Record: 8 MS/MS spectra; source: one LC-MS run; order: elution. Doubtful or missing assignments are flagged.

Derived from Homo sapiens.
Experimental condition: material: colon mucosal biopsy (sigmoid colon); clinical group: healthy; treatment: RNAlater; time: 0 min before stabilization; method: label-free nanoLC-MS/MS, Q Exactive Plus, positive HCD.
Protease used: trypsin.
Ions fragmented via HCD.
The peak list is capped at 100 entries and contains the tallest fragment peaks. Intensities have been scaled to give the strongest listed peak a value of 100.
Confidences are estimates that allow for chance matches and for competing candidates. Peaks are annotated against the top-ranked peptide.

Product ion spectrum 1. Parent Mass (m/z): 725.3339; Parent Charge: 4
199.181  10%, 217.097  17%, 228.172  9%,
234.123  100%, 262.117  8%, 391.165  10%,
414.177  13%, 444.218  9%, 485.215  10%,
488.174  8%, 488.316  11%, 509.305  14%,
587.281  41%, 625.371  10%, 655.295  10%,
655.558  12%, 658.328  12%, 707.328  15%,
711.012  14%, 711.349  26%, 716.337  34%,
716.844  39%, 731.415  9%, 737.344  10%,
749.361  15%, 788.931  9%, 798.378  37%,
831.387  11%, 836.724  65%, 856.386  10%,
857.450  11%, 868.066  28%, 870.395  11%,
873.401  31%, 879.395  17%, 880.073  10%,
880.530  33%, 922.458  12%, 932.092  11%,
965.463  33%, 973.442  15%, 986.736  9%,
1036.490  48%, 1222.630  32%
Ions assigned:
488.32	y4
625.37	y5 +H
880.53	y8 +GVV
509.31	y9(2+) +H
731.42	y13(2+)
788.93	y14(2+) +D
857.45	y15(2+) +H
711.01	y18(3+) +C(+57.02)QE
749.36	y19(3+) +D
798.38	y20(3+) +F
836.72	y21(3+) +D
262.12	b2 +NF
391.17	b3 +Q(+0.98)
488.17	b4-H2O
234.12	a2
711.35	y18(3+) M+1
Putative IDs: {"NFQ(+0.98)DFDC(+57.02)QEHDIETTHGVVHVTIR": 0.45, "NFQDFDC(+57.02)Q(+0.98)EHDIETTHGVVHVTIR": 0.25, "NFQDFDC(+57.02)QEHDIETTHGVVHVTIR picked at isotope +1": 0.15, "N(+0.98)FQDFDC(+57.02)QEHDIETTHGVVHVTIR": 0.15}
Protein's organism: Homo sapiens | Observed mass: 2897.306 Da

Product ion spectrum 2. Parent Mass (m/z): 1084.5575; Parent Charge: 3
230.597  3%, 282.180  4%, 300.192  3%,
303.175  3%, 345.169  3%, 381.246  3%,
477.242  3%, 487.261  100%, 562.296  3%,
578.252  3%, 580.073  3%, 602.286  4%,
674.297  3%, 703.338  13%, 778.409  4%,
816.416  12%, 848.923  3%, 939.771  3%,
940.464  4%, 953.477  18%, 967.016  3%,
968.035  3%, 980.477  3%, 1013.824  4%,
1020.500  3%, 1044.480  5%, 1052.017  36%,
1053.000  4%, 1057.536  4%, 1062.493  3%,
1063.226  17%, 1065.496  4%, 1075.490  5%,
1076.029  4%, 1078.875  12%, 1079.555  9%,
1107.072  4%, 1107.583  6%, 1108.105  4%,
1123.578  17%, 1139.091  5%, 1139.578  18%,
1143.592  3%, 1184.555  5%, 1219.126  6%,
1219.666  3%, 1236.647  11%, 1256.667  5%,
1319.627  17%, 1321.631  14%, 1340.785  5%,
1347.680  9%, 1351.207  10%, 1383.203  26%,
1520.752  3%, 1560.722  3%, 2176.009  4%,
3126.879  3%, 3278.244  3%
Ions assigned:
303.18	y2 +QR
487.26	y4 +PS
602.29	y5 +D
703.34	y6 +T
816.42	y7 +L
953.48	y8 +H
477.24	y8(2+)
1123.58	y10 +GL
562.30	y10(2+)
848.92	y16(2+)
1139.09	y22(2+)
300.19	b3 +VLS
1143.59	b11
1256.67	b12 +I
778.41	b15(2+) +VEA
1383.20	b27(2+)
940.46	y18-NH3(2+)
282.18	b3-H2O
381.25	b4-H2O
1063.23	prec-CH4SO(3+)
1078.88	prec-NH3(3+)
Putative IDs: {"VLSVC(+57.02)SSNKPAIVEAGGM(+15.99)QALGLHLTDPSQR": 0.90}
Modified residues: carbamidomethylation on C5 and oxidation on M18 | Intensity explained: 53% | Protein's organism: Homo sapiens | Observed mass: 3250.651 Da

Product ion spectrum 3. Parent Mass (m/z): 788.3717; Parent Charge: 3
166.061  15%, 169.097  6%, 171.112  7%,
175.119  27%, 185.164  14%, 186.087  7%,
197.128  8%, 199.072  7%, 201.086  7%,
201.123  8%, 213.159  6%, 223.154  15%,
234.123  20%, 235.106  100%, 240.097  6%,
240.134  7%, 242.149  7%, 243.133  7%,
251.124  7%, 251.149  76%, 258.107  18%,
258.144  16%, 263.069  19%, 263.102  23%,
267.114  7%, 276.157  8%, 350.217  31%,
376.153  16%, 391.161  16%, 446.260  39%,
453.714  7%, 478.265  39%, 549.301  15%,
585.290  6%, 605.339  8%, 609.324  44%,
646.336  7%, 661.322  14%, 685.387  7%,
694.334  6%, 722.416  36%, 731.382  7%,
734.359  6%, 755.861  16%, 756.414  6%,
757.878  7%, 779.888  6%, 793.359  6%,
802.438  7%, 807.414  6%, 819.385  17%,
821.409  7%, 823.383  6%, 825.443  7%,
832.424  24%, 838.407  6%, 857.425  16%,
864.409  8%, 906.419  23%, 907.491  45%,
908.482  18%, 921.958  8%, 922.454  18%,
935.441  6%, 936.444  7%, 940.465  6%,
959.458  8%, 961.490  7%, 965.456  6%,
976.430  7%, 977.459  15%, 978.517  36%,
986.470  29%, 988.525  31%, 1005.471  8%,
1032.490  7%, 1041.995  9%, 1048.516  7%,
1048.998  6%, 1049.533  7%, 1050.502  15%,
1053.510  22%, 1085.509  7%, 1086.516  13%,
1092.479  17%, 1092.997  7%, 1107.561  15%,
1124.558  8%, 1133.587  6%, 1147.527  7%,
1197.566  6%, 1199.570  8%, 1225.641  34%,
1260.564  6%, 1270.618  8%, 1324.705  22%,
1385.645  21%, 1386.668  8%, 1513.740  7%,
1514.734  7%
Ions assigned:
276.16	y2 +EK
446.26	y4 +GL
609.32	y5 +Y
722.42	y6 +L
907.49	y8 +GQ
978.52	y9 +A
1107.56	y10 +E
1270.62	y11 +Y
1385.65	y12 +D
1513.74	y13 +K
857.43	y15(2+) +TV
921.96	y16(2+) +E
986.47	y17(2+) +E
1050.50	y18(2+) +Q
263.10	b2 +DF
391.16	b3 +Q
977.46	b8
1092.48	b9 +D
258.14	y2-H2O
961.49	y9-NH3
1042.00	y18-NH3(2+)
959.46	b8-H2O
235.11	a2
240.10	EAG-H2O internal
258.11	EAG internal
922.45	y16(2+) M+1
1514.73	y13 M+1
Putative IDs: {"DFQEETVKDYEAGQLYGLEK picked at isotope +1": 0.90}
Modified residues: none | Intensity explained: 40% | Protein's organism: Homo sapiens | Observed mass: 2362.093 Da (M+1 peak)

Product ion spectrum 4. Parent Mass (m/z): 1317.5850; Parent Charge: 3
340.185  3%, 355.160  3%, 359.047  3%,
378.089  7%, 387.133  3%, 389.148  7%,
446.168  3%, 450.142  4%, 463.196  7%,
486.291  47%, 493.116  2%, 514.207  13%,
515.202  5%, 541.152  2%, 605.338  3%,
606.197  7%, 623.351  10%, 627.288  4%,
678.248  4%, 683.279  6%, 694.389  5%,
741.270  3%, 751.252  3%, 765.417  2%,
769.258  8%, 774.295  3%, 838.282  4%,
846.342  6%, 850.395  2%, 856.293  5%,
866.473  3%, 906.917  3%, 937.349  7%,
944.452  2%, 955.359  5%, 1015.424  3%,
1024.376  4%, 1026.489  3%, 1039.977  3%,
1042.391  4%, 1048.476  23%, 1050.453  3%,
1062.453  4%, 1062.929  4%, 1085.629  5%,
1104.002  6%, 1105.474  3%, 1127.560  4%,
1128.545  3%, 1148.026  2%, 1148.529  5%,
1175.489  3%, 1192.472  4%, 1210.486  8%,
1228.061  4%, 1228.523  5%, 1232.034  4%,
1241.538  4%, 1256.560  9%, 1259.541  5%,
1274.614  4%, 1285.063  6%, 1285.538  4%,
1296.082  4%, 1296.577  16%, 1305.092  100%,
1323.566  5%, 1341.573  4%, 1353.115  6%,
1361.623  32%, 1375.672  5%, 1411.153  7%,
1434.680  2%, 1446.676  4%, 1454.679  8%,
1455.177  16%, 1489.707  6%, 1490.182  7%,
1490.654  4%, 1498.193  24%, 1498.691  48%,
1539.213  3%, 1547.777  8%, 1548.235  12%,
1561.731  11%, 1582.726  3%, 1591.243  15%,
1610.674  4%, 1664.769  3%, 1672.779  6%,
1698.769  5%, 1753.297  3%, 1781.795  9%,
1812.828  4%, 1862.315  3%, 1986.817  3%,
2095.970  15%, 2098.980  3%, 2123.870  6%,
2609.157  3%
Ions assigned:
486.29	y4
623.35	y5 +H
694.39	y6 +A
765.42	y7 +A
866.47	y8 +T
1026.49	y9 +C(+57.02)
1127.56	y10 +T
1274.61	y11 +F
1375.67	y12 +T
1561.73	y14 +GE
1698.77	y15 +H
1812.83	y16 +N
906.92	y16(2+)
2095.97	y18 +PW
1048.48	y18(2+)
1148.03	y20(2+) +AQ
1228.06	y21(2+) +C(+57.02)
1256.56	y22(2+) +G
2609.16	y23 +P
1305.09	y23(2+)
1361.62	y24(2+) +L
1411.15	y25(2+) +V
1454.68	y26(2+) +S
1498.19	y27(2+) +S
1591.24	y29(2+) +SV
1672.78	y30(2+) +Y
389.15	b3 +DLC(+57.02)
446.17	b4 +G
606.20	b5 +C(+57.02)
769.26	b6 +Y
856.29	b7 +S
955.36	b8 +V
1042.39	b9 +S
1341.57	b12 +SVL
605.34	y5-H2O
1039.98	y18-NH3(2+)
1104.00	y19-NH3(2+)
1296.08	y23-H2O(2+)
1296.58	y23-NH3(2+)
1353.12	y24-NH3(2+)
1489.71	y27-NH3(2+)
1539.21	y28-NH3(2+)
1582.73	y29-NH3(2+)
751.25	b6-H2O
838.28	b7-H2O
937.35	b8-H2O
1024.38	b9-H2O
1210.49	b11-H2O
1323.57	b12-H2O
741.27	a6
340.19	PEL internal
378.09	C(+57.02)GC(+57.02) internal
514.21	PGC(+57.02)AQ internal
541.15	C(+57.02)GC(+57.02)Y internal
1148.53	y20(2+) M+1
1455.18	y26(2+) M+1
1498.69	y27(2+) M+1
Putative IDs: {"DLC(+57.02)GC(+57.02)YSVSSVLPGC(+57.02)AQPWNHGETFTC(+57.02)TAAHPELK picked at isotope +1": 0.90}
Modified residues: carbamidomethylation on C3, carbamidomethylation on C5, carbamidomethylation on C15 and carbamidomethylation on C27 | Intensity explained: 76% | Observed mass: 3949.733 Da (M+1 peak)

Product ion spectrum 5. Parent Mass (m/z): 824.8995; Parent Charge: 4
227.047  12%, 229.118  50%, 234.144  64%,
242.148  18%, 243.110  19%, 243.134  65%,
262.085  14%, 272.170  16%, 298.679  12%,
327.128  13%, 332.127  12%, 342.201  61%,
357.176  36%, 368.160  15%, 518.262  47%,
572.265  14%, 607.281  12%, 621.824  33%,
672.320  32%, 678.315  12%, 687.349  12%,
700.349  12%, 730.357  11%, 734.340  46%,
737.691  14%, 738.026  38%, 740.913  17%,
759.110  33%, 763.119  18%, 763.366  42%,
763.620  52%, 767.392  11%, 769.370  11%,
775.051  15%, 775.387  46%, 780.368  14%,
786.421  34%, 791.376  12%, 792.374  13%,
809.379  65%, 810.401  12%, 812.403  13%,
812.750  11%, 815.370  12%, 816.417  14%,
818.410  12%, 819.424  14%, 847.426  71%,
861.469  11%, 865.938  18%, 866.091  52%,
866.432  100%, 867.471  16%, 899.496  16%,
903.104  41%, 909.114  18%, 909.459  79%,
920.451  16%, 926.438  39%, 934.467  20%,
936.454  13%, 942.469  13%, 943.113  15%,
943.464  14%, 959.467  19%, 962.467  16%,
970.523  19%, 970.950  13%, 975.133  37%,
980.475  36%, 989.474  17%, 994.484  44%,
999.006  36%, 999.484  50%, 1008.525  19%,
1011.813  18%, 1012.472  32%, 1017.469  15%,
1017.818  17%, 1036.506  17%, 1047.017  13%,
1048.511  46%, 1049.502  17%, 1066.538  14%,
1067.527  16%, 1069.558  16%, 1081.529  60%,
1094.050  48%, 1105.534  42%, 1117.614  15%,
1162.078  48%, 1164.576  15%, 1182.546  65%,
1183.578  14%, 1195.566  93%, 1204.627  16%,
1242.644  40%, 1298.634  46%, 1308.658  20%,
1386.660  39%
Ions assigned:
234.14	y2 +SK
909.46	y8
1008.53	y9 +V
1242.64	y11 +PH
621.82	y11(2+)
730.36	y13(2+) +GC(+57.02)
809.38	y15(2+) +SA
865.94	y16(2+) +L
934.47	y17(2+) +H
1048.51	y19(2+) +VE
1105.53	y20(2+) +N
1162.08	y21(2+) +L
775.05	y21(3+)
812.75	y22(3+) +L
1298.63	y23(2+) +C(+57.02)
866.09	y23(3+)
942.47	y25(3+) +TQ
980.48	y26(3+) +N
229.12	b2 +DI
357.18	b3 +Q
572.27	b5 +NT
763.37	b20(3+)
959.47	b25(3+)
678.32	y6-NH3
1182.55	b10-H2O
775.39	y21(3+) M+1
866.43	y23(3+) M+1
Putative IDs: {"DIQNTQC(+57.02)LLNVEHLSAGC(+57.02)PHVTLQFADSK picked at isotope +1": 0.80, "DIQNTQ(+0.98)C(+57.02)LLNVEHLSAGC(+57.02)PHVTLQFADSK": 0.05}
Protein's organism: Homo sapiens | Observed mass: 3295.569 Da (M+1 peak)

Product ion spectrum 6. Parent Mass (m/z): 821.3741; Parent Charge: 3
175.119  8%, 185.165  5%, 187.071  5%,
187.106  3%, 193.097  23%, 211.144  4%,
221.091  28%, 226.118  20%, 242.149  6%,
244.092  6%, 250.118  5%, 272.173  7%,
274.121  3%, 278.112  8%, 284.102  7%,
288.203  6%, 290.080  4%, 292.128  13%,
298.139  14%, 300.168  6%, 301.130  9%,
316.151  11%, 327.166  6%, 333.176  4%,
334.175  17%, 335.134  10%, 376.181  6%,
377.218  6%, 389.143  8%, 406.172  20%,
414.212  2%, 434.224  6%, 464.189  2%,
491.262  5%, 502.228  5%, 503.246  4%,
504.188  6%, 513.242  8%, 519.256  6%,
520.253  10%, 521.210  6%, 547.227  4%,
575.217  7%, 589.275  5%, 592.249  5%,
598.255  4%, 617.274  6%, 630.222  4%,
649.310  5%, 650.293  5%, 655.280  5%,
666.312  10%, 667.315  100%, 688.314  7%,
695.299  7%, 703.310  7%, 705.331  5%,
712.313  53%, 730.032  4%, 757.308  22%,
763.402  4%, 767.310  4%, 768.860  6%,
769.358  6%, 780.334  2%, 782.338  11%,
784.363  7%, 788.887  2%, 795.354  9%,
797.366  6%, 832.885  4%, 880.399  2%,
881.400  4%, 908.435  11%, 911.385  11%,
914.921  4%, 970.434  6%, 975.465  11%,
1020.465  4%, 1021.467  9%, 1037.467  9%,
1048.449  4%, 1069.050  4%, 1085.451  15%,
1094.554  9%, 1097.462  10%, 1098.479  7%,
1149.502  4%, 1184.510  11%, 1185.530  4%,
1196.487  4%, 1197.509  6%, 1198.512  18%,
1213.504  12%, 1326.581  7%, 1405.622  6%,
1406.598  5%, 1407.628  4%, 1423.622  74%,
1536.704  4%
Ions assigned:
376.18	y3 +NDK
513.24	y4 +H
667.32	y6 +PG
782.34	y7 +D
911.39	y8 +E
1097.46	y9 +W
1198.51	y10 +T
1326.58	y11 +Q
1423.62	y12 +P
712.31	y12(2+)
1536.70	y13 +I
768.86	y13(2+)
832.89	y15(2+) +GA
221.09	b2 +GY
334.18	b3 +I
520.25	b4 +W
649.31	y6-H2O
650.29	y6-NH3
655.28	y11-NH3(2+)
1405.62	y12-H2O
1406.60	y12-NH3
703.31	y12-H2O(2+)
617.27	b5-H2O
780.33	b6-H2O
1021.47	b9-H2O
1149.50	b20-H2O(2+)
193.10	a2
211.14	IP internal
226.12	PQ internal
242.15	GAI internal
272.17	IW-CO internal
292.13	YGA internal
300.17	IW internal
327.17	PQT internal
521.21	PGHND internal
757.31	PQTWED internal
769.36	y13(2+) M+1
Putative IDs: {"GYIWN(+0.98)YGAIPQTWEDPGHNDK": 0.55, "GYIWNYGAIPQTWEDPGHNDK picked at isotope +1": 0.45}
Protein's organism: Homo sapiens | Observed mass: 2461.100 Da

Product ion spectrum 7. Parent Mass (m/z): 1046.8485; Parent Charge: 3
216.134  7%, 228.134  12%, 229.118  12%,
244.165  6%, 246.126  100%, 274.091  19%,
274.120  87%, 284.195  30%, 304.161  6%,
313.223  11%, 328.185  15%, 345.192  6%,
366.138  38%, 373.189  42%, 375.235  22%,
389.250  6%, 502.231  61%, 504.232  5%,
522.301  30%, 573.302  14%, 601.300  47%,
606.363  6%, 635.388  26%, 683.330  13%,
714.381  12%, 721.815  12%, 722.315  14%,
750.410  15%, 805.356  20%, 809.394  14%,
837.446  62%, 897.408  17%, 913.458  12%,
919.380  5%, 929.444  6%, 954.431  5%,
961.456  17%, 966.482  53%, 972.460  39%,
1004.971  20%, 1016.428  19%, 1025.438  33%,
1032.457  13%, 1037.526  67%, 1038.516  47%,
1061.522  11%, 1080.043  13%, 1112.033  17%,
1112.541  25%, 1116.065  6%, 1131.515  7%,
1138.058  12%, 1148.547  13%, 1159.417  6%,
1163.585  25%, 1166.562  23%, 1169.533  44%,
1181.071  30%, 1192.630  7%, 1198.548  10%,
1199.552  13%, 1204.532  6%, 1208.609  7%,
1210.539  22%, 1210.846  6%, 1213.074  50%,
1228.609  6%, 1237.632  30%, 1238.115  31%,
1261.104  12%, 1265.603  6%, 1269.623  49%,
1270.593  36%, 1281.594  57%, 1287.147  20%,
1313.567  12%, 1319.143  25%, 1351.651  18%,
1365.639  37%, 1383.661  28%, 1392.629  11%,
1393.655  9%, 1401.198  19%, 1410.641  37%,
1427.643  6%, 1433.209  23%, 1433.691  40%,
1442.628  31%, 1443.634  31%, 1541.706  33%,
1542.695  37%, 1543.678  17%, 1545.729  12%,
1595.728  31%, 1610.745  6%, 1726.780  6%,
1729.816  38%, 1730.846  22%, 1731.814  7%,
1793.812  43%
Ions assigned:
389.25	y3 +TLR
954.43	y7
1169.53	y9 +SQ
1365.64	y11 +PV
683.33	y11(2+)
1793.81	y15
897.41	y15(2+)
961.46	y16(2+) +K
1004.97	y17(2+) +S
1061.52	y18(2+) +L
1112.03	y19(2+) +T
1213.07	y21(2+) +SD
1269.62	y22(2+) +I
1319.14	y23(2+) +V
1383.66	y24(2+) +E
1433.21	y25(2+) +V
274.12	b2 +C(+57.02)I
373.19	b3 +V
502.23	b4 +E
601.30	b5 +V
714.38	b6 +I
1545.73	y13-CH4SO
1729.82	y15-CH4SO
1080.04	y19-CH4SO(2+)
1181.07	y21-CH4SO(2+)
1261.10	y22-NH3(2+)
1287.15	y23-CH4SO(2+)
1401.20	y25-CH4SO(2+)
1148.55	b21-H2O(2+)
246.13	a2
345.19	a3
573.30	a5
328.19	VEV internal
1112.54	y19(2+) M+1
Putative IDs: {"C(+57.02)IVEVISDTLSKPSPM(+15.99)PVSQEC(+57.02)FETLR": 0.90}
Modified residues: carbamidomethylation on C1, oxidation on M16 and carbamidomethylation on C22 | Intensity explained: 42% | Protein's organism: Homo sapiens | Observed mass: 3137.524 Da

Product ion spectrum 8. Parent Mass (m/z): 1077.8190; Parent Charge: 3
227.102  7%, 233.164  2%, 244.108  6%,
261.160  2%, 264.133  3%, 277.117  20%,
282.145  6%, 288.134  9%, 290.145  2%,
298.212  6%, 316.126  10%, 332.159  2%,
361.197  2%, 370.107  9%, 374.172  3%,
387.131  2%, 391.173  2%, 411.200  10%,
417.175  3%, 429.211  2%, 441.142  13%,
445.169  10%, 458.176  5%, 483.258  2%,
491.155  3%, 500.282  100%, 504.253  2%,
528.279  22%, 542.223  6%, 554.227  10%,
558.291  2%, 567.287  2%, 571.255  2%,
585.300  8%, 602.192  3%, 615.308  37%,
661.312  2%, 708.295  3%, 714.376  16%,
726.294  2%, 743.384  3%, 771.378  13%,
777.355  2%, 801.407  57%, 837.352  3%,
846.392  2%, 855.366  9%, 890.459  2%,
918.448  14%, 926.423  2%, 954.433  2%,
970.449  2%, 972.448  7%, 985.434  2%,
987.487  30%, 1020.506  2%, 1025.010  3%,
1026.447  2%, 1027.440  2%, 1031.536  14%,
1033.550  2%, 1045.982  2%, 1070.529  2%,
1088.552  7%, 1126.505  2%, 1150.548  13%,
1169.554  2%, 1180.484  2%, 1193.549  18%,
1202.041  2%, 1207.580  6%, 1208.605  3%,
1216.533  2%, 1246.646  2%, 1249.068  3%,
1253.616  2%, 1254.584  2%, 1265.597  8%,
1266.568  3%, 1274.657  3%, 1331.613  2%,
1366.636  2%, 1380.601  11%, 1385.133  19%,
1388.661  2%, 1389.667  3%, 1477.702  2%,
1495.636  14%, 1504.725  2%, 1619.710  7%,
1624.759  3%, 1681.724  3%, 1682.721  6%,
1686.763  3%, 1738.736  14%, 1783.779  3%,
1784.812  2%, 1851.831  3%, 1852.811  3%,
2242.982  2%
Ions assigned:
290.15	y2 +DR
500.28	y4 +PL
615.31	y5 +D
714.38	y6 +V
801.41	y7 +S
987.49	y8 +W
1150.55	y9 +Y
1495.64	y12 +DDD
1681.72	y13 +W
1738.74	y14 +G
926.42	y15(2+) +L
1385.13	y23(2+)
1851.83	b16
483.26	y4-NH3
970.45	y8-NH3
316.13	b3-H2O
445.17	b4-H2O
542.22	b5-H2O
972.45	b9-H2O
1216.53	b11-NH3
227.10	EP internal
233.16	FL-CO internal
244.11	GW internal
261.16	FL internal
264.13	PPS-H2O internal
277.12	FE internal
282.15	PPS internal
332.16	PSF internal
374.17	FEP internal
391.17	GWF internal
429.21	PPSF internal
528.28	PPSFV internal
585.30	PPSFVG internal
1682.72	y13 M+1
Putative IDs: {"Q(+0.98)GFEPPSFVGWFLGWDDDYWSVDPLDR": 0.98}
Modified residues: deamidation on Q1 | Intensity explained: 61% | Protein's organism: Homo sapiens | Observed mass: 3230.435 Da